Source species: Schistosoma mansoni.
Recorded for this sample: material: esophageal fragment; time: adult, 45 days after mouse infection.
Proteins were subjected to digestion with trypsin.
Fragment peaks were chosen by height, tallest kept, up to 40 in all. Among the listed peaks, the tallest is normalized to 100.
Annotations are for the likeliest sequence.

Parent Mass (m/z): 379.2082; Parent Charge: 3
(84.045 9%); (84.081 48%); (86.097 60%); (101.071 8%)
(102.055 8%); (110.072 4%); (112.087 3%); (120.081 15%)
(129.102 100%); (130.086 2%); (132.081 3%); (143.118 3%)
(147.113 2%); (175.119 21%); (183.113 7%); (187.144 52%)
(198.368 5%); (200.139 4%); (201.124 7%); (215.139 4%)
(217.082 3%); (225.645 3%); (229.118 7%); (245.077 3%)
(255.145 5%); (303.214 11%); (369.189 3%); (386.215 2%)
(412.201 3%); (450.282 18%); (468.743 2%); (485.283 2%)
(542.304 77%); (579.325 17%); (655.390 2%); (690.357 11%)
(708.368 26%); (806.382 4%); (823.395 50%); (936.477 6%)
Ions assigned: 175.12 y1; 303.21 y2; 450.28 y3; 225.65 y3(2+); 579.33 y4; 708.37 y5; 823.40 y6; 412.20 y6(2+); 936.48 y7; 468.74 y7(2+); 200.14 b2; 690.36 y5-H2O; 183.11 b2-NH3; 201.12 int LD-CO; 217.08 int DE-CO; 229.12 int LD; 245.08 int DE; 84.05 imm(E-H2O); 84.08 imm(K-NH3); 86.10 imm(L/I); 102.06 imm(E); 112.09 imm(R-NH3); 120.08 imm(F)
Proposed peptides:
1. AKLDEEFKR: 99%
Mass error: -0.5 ppm
Explained intensity: 55%
Bond coverage: 7 of 8
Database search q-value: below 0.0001
From protein: Kinesin heavy chain (A0A3Q0KBF8)
Organism: Schistosoma mansoni
Stretches of unproven order: A1-K2